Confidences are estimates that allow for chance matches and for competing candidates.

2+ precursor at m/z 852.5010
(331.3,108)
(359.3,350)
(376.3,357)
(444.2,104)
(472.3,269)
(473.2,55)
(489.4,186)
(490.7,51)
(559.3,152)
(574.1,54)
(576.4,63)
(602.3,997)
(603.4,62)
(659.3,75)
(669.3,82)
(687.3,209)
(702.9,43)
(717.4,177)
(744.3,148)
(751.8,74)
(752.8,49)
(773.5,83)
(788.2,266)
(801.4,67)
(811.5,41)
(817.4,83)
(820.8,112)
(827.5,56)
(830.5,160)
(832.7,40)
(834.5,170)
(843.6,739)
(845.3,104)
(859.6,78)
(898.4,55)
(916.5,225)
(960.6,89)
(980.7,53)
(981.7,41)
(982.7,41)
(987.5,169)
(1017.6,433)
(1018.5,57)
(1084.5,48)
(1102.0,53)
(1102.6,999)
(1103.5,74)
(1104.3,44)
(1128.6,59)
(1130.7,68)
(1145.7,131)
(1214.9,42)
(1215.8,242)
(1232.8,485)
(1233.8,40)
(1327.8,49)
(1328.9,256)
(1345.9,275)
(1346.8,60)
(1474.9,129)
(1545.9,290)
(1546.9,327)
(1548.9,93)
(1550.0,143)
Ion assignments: 331.3 a(1), 359.3 b(1), 376.3 y(1), 444.2 a(2), 472.3 b(2), 473.2 b(2) iso1, 489.4 y(2), 559.3 b(3), 602.3 y(3), 603.4 y(3) iso1, 659.3 a(4), 669.3 b(4)-H2O, 687.3 b(4), 717.4 y(4), 744.3 b(5), 817.4 a(6), 827.5 b(6)-H2O, 843.6 parent-H2O(2+), 845.3 b(6), 859.6 y(6), 898.4 b(7)-H2O, 916.5 b(7), 960.6 y(7), 987.5 b(8), 1017.6 y(8), 1018.5 y(8) iso1, 1084.5 b(9)-H2O, 1102.6 b(9), 1103.5 b(9) iso1, 1128.6 y(9)-NH3, 1145.7 y(9), 1214.9 y(10)-H2O, 1215.8 b(10) or y(10)-NH3, 1232.8 y(10), 1233.8 y(10) iso1, 1327.8 y(11)-H2O, 1328.9 b(11) or y(11)-NH3, 1345.9 y(11), 1346.8 y(11) iso1
Shortlist:
#1 (tmt)-EISQGTAADLLK(tmt) (99%)
Chemical formula: C69[13C]8H132N16[15N]2O24 | Bond coverage: 11 of 11 | Protein's organism: Paratrimastix pyriformis | Measured neutral mass: 1702.987 Da | Residues the ladder does not order: none

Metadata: Organism(s): Paratrimastix pyriformis. Sample conditions: material: cells; tmt channels: differential centrifugation subcellular fractions (LOPIT). The digest was prepared with trypsin. Mass spectrometer Orbitrap Fusion, fragmentation CID. Expect fragment mass errors of up to 0.5 m/z.